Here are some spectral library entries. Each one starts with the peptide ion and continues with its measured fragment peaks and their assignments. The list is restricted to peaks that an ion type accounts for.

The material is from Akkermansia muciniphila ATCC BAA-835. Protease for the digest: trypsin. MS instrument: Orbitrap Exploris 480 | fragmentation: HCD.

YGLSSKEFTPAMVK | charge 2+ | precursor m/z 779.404
104.05, 0.29 Imm-M / 129.10, 0.57 y1-H2O / 130.09, 0.24 y1-NH3 / 136.08, 0.23 Imm-Y / 147.11, 0.65 y1 / 169.10, 0.16 PA internal
193.10, 0.06 a2 / 198.12, 0.05 SK-H2O internal / 201.12, 0.07 LS internal / 216.13, 0.12 SK internal / 221.09, 0.41 b2 / 228.17, 0.13 y2-H2O
246.18, 0.60 y2 / 258.15, 0.09 KE internal / 300.14, 0.15 PAM internal / 303.17, 0.08 SSK internal / 334.17, 0.20 b3 / 377.22, 0.27 y3
393.21, 0.05 a4 / 399.21, 0.10 PAMV internal / 403.20, 0.15 b4-H2O / 421.20, 0.18 b4 / 448.26, 0.09 y4 / 480.24, 0.07 a5
490.23, 0.08 b5-H2O / 508.24, 0.07 b5 / 525.79, 0.09 y9++ / 545.31, 1.00 y5 / 546.77, 0.10 b10-H2O++ / 555.78, 0.14 b10++
569.30, 0.17 y10++ / 582.29, 0.09 b11-H2O++ / 591.30, 0.46 b11++ / 603.82, 0.06 y11-H2O++ / 612.82, 0.51 y11++ / 636.34, 0.15 b6
646.36, 0.31 y6 / 647.82, 0.06 b12-H2O++ / 656.81, 0.08 b12++ / 669.36, 0.28 y12++ / 688.87, 0.06 y13-H2O++ / 697.87, 0.52 y13++
737.38, 0.06 a7 / 747.37, 0.16 b7-H2O / 765.38, 0.28 b7 / 770.39, 0.34 p-H2O++ / 793.43, 0.55 y7 / 904.46, 0.15 y8-H2O
912.44, 0.25 b8 / 922.47, 0.91 y8 / 995.48, 0.18 b9-H2O / 1013.50, 0.54 b9 / 1050.57, 0.50 y9 / 1119.58, 0.06 y10-H2O
1137.60, 0.51 y10 / 1163.58, 0.08 b11-H2O / 1181.58, 0.52 b11 / 1224.63, 0.52 y11 / 1312.62, 0.48 b12 / 1411.69, 0.21 b13
Posterior probability: 0.99

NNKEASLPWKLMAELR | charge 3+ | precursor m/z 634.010
102.06, 0.18 Imm-E / 104.05, 0.28 Imm-M / 159.09, 0.27 Imm-W / 175.12, 0.40 y1 / 212.07, 0.10 b2-NH3 / 229.09, 0.11 b2
288.20, 0.28 y2 / 340.16, 0.09 b3-NH3 / 412.24, 0.18 PWK internal / 430.76, 0.15 y7++ / 488.29, 0.23 y4 / 572.32, 0.49 y9++
619.32, 0.62 y5 / 628.33, 0.36 p-NH3+++ / 707.90, 0.25 y12++ / 732.41, 1.00 y6 / 739.37, 0.11 b7-H2O / 740.36, 0.15 b7-NH3
757.38, 0.26 b7 / 772.42, 0.49 y13++ / 836.47, 0.38 y14++ / 860.51, 0.41 y7 / 1046.58, 0.21 y8 / 1143.63, 0.40 y9
Posterior probability: 0.99

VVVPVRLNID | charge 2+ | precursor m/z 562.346
171.15, 0.34 a2 / 199.14, 0.57 b2 / 298.21, 0.05 b3 / 405.23, 0.04 y7-NH3++ / 413.74, 0.17 y7++ / 463.27, 0.03 y8++
580.36, 0.06 PVRLN internal / 630.36, 0.03 y5 / 809.45, 0.03 y7-NH3 / 826.48, 1.00 y7 / 877.56, 0.03 b8 / 925.55, 0.31 y8
1024.61, 0.02 y9
Posterior probability: 0.99